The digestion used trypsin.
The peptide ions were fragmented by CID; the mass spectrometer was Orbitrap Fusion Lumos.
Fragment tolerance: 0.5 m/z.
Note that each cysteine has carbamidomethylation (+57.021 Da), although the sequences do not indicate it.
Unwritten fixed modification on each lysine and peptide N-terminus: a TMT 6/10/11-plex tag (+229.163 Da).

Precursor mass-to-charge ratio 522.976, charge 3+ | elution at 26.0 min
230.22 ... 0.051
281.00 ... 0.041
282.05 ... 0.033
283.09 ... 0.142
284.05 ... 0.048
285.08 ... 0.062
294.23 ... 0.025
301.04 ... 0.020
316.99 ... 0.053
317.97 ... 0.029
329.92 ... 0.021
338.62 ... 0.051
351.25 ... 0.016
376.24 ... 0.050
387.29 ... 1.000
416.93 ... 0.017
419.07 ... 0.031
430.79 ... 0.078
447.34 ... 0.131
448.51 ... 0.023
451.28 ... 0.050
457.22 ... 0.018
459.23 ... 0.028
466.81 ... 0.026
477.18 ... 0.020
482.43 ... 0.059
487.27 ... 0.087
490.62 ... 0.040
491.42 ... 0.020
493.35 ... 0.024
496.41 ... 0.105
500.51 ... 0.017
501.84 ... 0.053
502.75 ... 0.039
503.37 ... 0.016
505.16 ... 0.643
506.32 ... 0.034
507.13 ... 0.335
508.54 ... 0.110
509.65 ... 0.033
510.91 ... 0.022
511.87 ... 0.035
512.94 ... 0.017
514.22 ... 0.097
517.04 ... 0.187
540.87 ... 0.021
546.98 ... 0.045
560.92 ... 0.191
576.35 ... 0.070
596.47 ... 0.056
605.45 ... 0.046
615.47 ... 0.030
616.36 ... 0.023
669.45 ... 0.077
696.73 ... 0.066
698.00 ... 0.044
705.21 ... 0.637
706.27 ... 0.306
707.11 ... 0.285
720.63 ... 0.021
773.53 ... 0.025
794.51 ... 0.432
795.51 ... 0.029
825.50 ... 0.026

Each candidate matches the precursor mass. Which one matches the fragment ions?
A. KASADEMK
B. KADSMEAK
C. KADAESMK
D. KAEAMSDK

B. Compare the matched b and y ions: 6 for A, 14 for B, 10 for C and 6 for D.

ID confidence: very strong
Identified fragments:
y1	376.24
b3++	387.29
y2	447.34
y2 isotope	448.51
b5-H2O++	487.27
b5++	496.41
precursor-H2O+++	517.04
b6++	560.92
y3	576.35
b3	773.53
y5	794.51
y5 isotope	795.51